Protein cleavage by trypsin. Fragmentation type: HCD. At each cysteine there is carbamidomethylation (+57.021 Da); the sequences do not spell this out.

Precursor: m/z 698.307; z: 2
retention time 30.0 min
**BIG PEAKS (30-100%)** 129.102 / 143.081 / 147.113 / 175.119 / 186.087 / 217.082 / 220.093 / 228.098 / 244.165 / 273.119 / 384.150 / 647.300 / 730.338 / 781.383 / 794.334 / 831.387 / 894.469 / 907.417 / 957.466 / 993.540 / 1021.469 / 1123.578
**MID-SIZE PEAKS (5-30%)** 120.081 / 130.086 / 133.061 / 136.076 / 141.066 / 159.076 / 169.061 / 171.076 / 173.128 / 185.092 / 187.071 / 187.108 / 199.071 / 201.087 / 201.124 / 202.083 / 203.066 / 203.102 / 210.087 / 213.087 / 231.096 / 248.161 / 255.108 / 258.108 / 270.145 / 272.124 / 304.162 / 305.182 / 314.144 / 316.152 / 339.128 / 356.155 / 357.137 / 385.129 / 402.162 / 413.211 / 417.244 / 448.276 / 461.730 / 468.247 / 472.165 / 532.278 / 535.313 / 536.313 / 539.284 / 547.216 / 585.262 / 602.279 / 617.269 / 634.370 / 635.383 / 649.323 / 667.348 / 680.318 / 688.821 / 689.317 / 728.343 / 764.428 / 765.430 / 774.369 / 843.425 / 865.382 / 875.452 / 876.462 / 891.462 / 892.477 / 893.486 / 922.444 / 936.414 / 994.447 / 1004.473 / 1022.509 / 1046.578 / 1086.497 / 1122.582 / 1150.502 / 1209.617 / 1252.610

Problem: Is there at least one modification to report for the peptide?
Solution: Yes. Reportable: oxidation on M7.

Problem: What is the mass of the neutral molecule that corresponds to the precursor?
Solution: 1394.599 Da, obtained as 2 × (m/z − 1.00728).

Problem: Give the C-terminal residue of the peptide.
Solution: That is arginine (R).

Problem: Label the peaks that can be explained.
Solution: y1 at 175.119, y2 at 304.162, y3 at 417.244, y4 at 532.278, y5 at 647.300, y6 at 794.334, y7 at 907.417, y8 at 1021.469, y9 at 1150.502, b6 at 602.279, y6-CH4SO at 730.338, y7-CH4SO at 843.425, y8-CH4SO at 957.466, y10-H2O(2+) at 617.269, b3-H2O at 228.098, b4-H2O at 357.137, b5-NH3 at 472.165

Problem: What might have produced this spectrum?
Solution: GSTENIM[+15.9949]DDIER, 0.98

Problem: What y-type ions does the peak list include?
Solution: y1, y2, y3, y4, y5, y6, y7, y8 and y9.

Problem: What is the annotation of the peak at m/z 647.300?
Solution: What appears at m/z 647.300 is y5, namely the last 5 residues (DDIER), charge 1+.